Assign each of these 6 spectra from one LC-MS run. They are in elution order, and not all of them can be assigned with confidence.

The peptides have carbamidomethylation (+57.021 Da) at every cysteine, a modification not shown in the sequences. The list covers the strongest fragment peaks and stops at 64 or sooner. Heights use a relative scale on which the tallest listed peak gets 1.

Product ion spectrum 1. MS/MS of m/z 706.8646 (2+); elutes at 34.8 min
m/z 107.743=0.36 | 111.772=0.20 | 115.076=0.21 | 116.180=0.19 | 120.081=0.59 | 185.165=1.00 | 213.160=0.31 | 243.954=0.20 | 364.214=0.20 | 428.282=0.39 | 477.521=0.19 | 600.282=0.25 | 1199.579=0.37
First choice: LVFGGDEEHPAIK with an M+1 precursor 55%
Annotated peaks: 120.081 -> imm(F), 185.165 -> a2, 213.160 -> b2, 428.282 -> y4, 600.282 -> y11++, 1199.579 -> y11

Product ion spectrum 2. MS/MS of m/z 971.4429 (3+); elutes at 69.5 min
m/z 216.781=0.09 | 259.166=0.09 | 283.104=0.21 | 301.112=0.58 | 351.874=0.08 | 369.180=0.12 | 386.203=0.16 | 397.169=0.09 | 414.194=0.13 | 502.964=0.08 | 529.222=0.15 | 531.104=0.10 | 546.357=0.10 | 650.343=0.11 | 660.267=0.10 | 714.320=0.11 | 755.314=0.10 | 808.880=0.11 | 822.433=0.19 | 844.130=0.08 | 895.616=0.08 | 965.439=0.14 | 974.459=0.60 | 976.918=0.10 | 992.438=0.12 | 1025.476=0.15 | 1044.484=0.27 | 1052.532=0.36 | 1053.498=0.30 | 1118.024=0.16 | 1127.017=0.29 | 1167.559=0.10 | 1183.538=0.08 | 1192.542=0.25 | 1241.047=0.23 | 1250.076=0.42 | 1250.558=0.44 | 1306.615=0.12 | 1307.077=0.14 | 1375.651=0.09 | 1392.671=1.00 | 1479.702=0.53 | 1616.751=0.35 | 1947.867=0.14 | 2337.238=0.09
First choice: N(+0.98)GQLDMFGTPAYHSPQDTETAQLAYR 60% / NGQ(+0.98)LDMFGTPAYHSPQDTETAQLAYR 20%
These differ only in where the modification sits.
Annotated peaks for the first candidate: 283.104 -> b3-H2O, 301.112 -> b3, 386.203 -> a4, 397.169 -> b4-NH3, 414.194 -> b4, 529.222 -> b5, 660.267 -> b6, 808.880 -> y14++, 822.433 -> y7, 965.439 -> prec-H2O+++, 974.459 -> y17++, 1044.484 -> y19-H2O++, 1052.532 -> y9, 1053.498 -> y19++, 1118.024 -> y20-H2O++, 1127.017 -> y20++, 1167.559 -> y10, 1183.538 -> y21-H2O++, 1192.542 -> y21++, 1241.047 -> y22-H2O++, 1250.076 -> y22++, 1306.615 -> y23++, 1375.651 -> y12-NH3, 1392.671 -> y12, 1479.702 -> y13, 1616.751 -> y14

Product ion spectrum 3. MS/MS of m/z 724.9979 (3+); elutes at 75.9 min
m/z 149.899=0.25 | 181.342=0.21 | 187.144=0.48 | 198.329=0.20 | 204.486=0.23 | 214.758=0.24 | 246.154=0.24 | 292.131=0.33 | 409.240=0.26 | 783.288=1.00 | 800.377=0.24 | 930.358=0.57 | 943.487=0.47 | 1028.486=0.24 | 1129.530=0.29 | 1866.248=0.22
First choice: HEGDATGDFITIDDFEVYK with an M+1 precursor 90%
Modifications: none; Chemical formula: C97H138N22O35; Theoretical neutral mass: 2170.9695 Da; Backbone bonds with an ion: 6 of 18; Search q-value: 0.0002
Annotated peaks: 409.240 -> y3, 783.288 -> b8, 800.377 -> y6, 930.358 -> b9, 1028.486 -> y8, 1129.530 -> y9

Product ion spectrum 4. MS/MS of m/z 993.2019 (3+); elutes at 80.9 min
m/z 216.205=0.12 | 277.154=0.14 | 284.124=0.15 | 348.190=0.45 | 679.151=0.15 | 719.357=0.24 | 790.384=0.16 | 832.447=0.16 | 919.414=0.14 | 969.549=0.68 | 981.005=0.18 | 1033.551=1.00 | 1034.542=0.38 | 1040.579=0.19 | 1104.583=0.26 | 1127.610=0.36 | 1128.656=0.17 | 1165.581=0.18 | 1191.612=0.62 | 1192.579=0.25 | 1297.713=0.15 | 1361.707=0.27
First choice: ALYLEELALSKQQQGLSAPTTLM(+15.99)WLR with an M+1 precursor 75% / ALYLEELALSKQQQGLSAPTTLMW(+15.99)LR with an M+1 precursor 10%
These differ only in where the modification sits.
Annotated peaks for the first candidate: 277.154 -> internal LY, 348.190 -> b3, 719.357 -> b6, 832.447 -> b7, 969.549 -> y8-CH4SO, 981.005 -> y17++, 1033.551 -> y8, 1040.579 -> y9-CH4SO, 1104.583 -> y9, 1127.610 -> y10-CH4SO, 1191.612 -> y10, 1297.713 -> y12-CH4SO, 1361.707 -> y12

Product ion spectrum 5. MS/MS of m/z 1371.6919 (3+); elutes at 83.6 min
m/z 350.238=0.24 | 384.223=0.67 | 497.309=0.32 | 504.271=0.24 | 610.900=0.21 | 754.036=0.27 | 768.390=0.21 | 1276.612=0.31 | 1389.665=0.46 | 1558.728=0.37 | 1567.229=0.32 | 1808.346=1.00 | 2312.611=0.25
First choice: AIAQIPSLADQRPPVGECIDYSELVLDDTDNLVEISR with an M+1 precursor 60%
Annotated peaks: 384.223 -> b4, 497.309 -> b5, 504.271 -> y4, 1276.612 -> y11, 1389.665 -> y12, 1808.346 -> y32++

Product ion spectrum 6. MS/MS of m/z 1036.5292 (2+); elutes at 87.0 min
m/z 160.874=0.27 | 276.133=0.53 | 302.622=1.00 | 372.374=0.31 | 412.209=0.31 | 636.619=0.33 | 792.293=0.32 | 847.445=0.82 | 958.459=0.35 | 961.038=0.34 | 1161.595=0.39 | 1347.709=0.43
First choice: GAFVFTTWSGGLPIDDFIK with an M+1 precursor 60%
Annotated peaks: 276.133 -> b3, 847.445 -> y7, 1161.595 -> y11, 1347.709 -> y12

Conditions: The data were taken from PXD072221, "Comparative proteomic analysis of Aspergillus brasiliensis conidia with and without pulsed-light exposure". The sample material stems from Aspergillus brasiliensis CBS 101740. Sample conditions: strain: CBS 101740; material: conidia; treatment: untreated control; dose: 0 J/cm2. Proteolytic enzyme: trypsin. MS/MS acquired on Q Exactive HF.